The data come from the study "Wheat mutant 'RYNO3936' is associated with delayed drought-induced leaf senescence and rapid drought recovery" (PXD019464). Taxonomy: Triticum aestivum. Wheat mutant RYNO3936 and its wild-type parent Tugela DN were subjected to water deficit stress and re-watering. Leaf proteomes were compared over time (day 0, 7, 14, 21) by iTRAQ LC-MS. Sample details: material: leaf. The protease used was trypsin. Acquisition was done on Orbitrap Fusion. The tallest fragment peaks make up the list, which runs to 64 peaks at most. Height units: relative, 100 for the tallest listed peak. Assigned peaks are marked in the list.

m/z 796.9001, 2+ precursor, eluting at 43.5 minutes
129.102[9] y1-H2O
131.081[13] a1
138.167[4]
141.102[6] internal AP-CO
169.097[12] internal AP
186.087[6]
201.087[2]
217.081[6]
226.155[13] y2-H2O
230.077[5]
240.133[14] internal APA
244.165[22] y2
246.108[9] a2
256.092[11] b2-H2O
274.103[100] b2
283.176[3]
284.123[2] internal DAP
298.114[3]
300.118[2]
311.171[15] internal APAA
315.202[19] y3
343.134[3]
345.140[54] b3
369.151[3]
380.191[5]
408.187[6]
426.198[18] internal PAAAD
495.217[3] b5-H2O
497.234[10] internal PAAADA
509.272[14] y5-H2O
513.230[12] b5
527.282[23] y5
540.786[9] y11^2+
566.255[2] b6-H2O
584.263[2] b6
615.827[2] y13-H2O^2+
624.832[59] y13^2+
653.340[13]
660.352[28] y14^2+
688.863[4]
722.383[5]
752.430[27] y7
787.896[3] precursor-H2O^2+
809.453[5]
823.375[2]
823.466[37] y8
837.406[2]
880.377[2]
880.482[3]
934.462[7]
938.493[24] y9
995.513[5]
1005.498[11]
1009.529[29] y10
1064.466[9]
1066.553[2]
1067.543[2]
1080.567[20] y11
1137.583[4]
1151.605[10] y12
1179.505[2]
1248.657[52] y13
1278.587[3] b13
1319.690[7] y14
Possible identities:
#1 [+57.0215]-TDAPAAADAPKPDAPK - 0.55
#2 TD[+57.0215]APAAADAPKPDAPK - 0.20
Too few site-determining ions to place the modification firmly.
Neutral mass: 1591.786 Da